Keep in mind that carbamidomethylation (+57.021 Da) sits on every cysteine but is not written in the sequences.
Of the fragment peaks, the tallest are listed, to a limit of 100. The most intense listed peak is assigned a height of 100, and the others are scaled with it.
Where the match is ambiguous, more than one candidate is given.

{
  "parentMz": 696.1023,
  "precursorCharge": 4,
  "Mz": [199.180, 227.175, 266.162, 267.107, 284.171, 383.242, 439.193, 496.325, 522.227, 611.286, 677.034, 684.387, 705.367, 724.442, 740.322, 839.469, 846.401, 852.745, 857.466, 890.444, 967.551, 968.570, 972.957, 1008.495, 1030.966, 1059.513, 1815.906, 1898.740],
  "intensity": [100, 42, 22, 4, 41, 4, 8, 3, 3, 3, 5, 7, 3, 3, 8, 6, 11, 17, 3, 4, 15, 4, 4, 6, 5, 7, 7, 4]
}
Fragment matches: 284.17: y2+ +HK, 383.24: y3+ +V, 496.33: y4+ +L, 724.44: y6+ +VE, 839.47: y7+ +D, 967.55: y8+ +K, 1815.91: y15+, 1008.50: y17++ +AE, 227.18: b2+ +IL, 266.16: y2-H2O+, 199.18: a2+, 267.11: internal EH, 439.19: internal ATEH
Likeliest peptide: ILATEHTAEFMENNNVKDVELVHK
Posterior probability: 90%
Formula: C121H193N33O40S; Precursor error: -0.1 ppm; Bonds covered: 9 of 23; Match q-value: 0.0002; Protein: Carbamoyl phosphate synthase arginine-specific large chain (carB, A0A060HEI9); Species: Nitrososphaera viennensis; Precursor neutral mass: 2780.380 Da; Residues the ladder does not order: A3-T7, A8-E9, F10-V16, V19-E20, H23-K24

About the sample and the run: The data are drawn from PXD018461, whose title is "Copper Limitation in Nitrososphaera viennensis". The sample was obtained from Nitrososphaera viennensis EN76. The proteins had been digested by trypsin. Instrument of acquisition: Q Exactive Plus. These are deconvoluted peaks, so an ion of higher charge, the precursor included, can appear at its 1+ m/z.